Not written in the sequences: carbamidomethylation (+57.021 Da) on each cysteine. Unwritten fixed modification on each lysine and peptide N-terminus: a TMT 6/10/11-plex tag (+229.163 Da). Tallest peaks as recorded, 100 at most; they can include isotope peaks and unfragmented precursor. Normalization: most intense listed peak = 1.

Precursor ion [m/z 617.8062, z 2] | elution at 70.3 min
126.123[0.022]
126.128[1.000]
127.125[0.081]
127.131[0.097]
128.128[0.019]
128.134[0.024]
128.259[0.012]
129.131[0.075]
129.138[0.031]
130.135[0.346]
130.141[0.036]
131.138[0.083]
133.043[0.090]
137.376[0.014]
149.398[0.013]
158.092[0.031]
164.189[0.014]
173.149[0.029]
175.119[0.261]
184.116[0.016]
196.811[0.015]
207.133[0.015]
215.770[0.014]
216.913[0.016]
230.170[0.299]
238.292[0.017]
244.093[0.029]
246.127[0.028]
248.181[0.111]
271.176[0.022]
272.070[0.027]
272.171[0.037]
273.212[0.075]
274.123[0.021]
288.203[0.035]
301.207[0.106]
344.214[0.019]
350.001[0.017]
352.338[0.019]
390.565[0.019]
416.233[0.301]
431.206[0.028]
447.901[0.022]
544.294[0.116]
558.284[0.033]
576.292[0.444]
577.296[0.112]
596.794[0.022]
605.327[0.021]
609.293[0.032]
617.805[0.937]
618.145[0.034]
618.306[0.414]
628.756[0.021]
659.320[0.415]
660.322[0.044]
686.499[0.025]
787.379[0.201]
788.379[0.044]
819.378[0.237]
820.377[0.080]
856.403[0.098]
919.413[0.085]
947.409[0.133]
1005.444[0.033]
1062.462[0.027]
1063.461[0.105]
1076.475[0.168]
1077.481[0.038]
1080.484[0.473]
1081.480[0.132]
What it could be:
1. ADQDQCIR: 99%
Monoisotopic mass: 1233.5975 Da; Explained intensity: 80%; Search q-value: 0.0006; From protein: Haptoglobin (HP, P00738); Location: 304-311; Organism: Homo sapiens; Peptide ends: one end was not made by the enzyme
Ion assignments: 175.119 y1 | 288.203 y2 | 576.292 y4 | 819.378 y6 | 301.207 b1 | 416.233 b2 | 544.294 b3 | 659.320 b4 | 787.379 b5 | 947.409 b6 | 158.092 y1-NH3 | 271.176 y2-NH3 | 431.206 y3-NH3 | 558.284 y4-H2O | 273.212 a1 | 919.413 a6 | 609.293 p-NH3²⁺ | 617.805 p²⁺ | 244.093 internal-DQ | 246.127 internal-CI-CO | 274.123 internal-CI | 133.043 imm C(cam) | 230.170 intact tag | 126.123 reporter | 126.128 reporter | 127.125 reporter | 127.131 reporter | 128.128 reporter | 128.134 reporter | 129.131 reporter | 129.138 reporter | 130.135 reporter | 130.141 reporter | 131.138 reporter | 577.296 y4 13C | 618.306 p²⁺ 13C | 660.322 b4 13C | 788.379 b5 13C | 820.377 y6 13C

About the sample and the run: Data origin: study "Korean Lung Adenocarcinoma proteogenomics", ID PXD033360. The sample was sourced from Homo sapiens. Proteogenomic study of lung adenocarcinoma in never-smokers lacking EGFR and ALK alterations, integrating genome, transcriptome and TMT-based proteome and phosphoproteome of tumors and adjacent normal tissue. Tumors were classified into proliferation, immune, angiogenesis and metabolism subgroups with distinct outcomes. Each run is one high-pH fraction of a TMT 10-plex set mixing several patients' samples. The sample was digested using trypsin. Tandem mass spectra were obtained on Q Exactive by means of HCD fragmentation.